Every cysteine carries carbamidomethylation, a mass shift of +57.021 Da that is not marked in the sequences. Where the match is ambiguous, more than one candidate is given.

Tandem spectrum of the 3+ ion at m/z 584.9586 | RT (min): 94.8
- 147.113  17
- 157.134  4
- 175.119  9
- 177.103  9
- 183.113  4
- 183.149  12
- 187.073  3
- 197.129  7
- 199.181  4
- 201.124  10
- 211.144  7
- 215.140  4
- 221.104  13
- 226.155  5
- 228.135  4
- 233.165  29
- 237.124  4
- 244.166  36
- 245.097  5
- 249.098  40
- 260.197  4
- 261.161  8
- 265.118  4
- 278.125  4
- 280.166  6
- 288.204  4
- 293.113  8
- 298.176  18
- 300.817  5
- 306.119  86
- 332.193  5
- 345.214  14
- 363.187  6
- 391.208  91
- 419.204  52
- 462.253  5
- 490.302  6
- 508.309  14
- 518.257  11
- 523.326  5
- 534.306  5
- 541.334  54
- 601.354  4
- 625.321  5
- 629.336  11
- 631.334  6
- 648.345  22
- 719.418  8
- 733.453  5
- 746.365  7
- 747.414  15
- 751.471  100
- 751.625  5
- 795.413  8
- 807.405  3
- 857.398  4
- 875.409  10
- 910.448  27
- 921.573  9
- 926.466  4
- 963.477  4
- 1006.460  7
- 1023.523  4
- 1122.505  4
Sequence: RYTLNVMEDLGEGQK
Conf.: very likely, 90%
Mods: none
Share of listed intensity explained: 13%
Cleavages seen: 9 of 14
Taxon: Rattus norvegicus
Precursor neutral mass: 1751.854 Da
Ions assigned:
mz,ion
147.113,y1
332.193,y3
518.257,y5
534.306,b4
631.334,y6
648.345,b5
719.418,a6
746.365,y7
747.414,b6
857.398,y8-H2O
875.409,y8
1006.460,y9
1122.505,b9

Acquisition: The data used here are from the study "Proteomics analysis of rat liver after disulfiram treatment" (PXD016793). The biological source of the sample is Rattus norvegicus. The sample: strain: Sprague-Dawley; material: liver; treatment: disulfiram; dose: 100 mg/kg body weight; medium: standard diet; time: 12 weeks. The digesting enzyme was trypsin. Fragment spectra were generated by HCD and measured on Q Exactive.